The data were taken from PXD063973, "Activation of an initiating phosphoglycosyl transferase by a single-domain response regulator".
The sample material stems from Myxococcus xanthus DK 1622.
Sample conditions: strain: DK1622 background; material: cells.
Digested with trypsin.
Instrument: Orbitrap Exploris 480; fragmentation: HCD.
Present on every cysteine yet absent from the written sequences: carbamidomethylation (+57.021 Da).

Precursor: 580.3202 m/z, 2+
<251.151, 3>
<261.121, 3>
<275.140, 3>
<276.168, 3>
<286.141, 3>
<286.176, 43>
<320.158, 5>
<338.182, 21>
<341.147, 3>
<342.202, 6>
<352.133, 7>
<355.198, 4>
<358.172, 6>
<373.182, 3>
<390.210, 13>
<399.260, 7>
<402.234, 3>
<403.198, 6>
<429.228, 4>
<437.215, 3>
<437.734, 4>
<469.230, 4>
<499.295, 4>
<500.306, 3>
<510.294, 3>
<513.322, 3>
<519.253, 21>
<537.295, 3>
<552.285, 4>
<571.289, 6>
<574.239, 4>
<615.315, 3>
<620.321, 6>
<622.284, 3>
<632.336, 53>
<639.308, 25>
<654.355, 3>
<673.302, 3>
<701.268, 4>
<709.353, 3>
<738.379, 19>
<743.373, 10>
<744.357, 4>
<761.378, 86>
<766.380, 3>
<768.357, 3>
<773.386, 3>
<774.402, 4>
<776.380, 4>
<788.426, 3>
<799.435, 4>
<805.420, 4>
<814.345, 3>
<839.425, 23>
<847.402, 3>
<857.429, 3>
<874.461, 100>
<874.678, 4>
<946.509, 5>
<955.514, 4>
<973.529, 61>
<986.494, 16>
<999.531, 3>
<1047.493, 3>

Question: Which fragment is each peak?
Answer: 874.461 = y7 | 761.378 = y6 | 973.529 = y8 | 632.336 = y5 | 286.176 = b3 | 519.253 = y4 | 390.210 = y3 | 743.373 = y6-18 | 399.260 = b4 | 342.202 = internal-VLE | 744.357 = y6-17 | 955.514 = y8-18 | 437.734 = y7^2 | 857.429 = y7-17 | 510.294 = b5-18 | 373.182 = y3-17 | 615.315 = y5-17 | 276.168 = y2

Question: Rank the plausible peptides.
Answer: SVVLELENTR
Confidence: very high, 99%
Alternatives: none close

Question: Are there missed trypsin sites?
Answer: No, none.